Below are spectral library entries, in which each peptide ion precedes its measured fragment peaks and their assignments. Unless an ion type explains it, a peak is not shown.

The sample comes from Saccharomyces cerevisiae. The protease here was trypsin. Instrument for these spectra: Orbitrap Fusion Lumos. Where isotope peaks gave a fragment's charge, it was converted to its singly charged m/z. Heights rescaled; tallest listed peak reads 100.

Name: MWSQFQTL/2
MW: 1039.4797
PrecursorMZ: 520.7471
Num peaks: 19
215.139 21 y2-H2O
216.098 31 int SQ
233.150 100 y2
276.135 30 int QF
290.133 100 a2
318.128 63 b2
343.198 22 y3-H2O
363.167 20 int SQF
402.178 10 int WSQ
405.159 14 b3
490.267 14 y4-H2O
515.208 23 b4-H2O
533.219 41 b4
549.247 7 int WSQF
652.292 12 a5
662.277 9 b5-H2O
680.288 28 b5
705.358 18 y6-H2O
891.436 9 y7-H2O
ID confidence: 99%